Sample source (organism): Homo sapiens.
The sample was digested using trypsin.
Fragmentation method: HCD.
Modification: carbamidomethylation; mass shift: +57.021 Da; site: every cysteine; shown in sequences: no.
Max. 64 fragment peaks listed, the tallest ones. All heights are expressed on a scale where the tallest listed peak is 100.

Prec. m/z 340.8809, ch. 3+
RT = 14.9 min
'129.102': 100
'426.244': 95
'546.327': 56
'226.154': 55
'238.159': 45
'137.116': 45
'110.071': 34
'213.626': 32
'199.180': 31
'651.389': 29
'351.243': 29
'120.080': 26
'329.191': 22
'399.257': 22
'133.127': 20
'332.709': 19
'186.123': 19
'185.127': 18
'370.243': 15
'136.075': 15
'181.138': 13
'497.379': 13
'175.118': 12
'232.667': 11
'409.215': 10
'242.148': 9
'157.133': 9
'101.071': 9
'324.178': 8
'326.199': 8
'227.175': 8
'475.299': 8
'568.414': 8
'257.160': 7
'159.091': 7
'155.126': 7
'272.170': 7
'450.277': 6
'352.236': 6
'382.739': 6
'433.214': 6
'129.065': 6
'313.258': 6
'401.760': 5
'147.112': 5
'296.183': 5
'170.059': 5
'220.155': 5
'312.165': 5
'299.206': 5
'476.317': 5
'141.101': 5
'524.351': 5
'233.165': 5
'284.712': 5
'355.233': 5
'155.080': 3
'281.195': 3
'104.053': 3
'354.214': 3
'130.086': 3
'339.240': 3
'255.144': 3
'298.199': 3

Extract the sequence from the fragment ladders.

The precursor ion (m/z 340.8809, charge 3+) has a neutral mass of 1019.621 Da.

Stepping through the y ions from the C-terminus, beginning from water plus a proton (19.018):
y1 175.118: +156.100 = R
y2 272.170: +97.052 = P
y3 329.191: +57.021 = G
y4 426.244: +97.053 = P
y6 651.389: +225.145 = possibly K + P (order not shown)
The gap from the last y ion to the whole peptide (MH+) is 369.24, which corresponds to a stretch that the mass alone does not identify

We read the b series from the N-terminus, starting from a proton (1.007):
b? 129.065: +128.058 = possibly Q, or A + G (order not shown)
b? 257.160: +128.095 = K
b? 370.243: +113.083 = L/I

Result: [gap 128.058]KL[gap 225.145]PGPR, incomplete where a mass is shown. L stands for leucine or isoleucine, which have the same mass.

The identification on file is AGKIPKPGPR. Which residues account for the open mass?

AG weighs 128.059, for the gap of 128.058.
PK weighs 225.148, for the gap of 225.145.
Whole peptide: calculated 1019.624 Da, measured 1019.621.

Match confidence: 99%
Interpreted peaks: 101.071 = a2 | 120.080 = b3-H2O^2 | 129.065 = b2 | 175.118 = y1 | 213.626 = y4^2 | 255.144 = y2-NH3 | 257.160 = b3 | 272.170 = y2 | 298.199 = b6^2 | 299.206 = int(GKI) | 312.165 = y3-NH3 | 326.199 = y6^2 | 329.191 = y3 | 339.240 = int(KIP) | 352.236 = b4-H2O | 370.243 = b4 | 382.739 = y7^2 | 409.215 = y4-NH3 | 426.244 = y4 | 475.299 = y9^2 | 651.389 = y6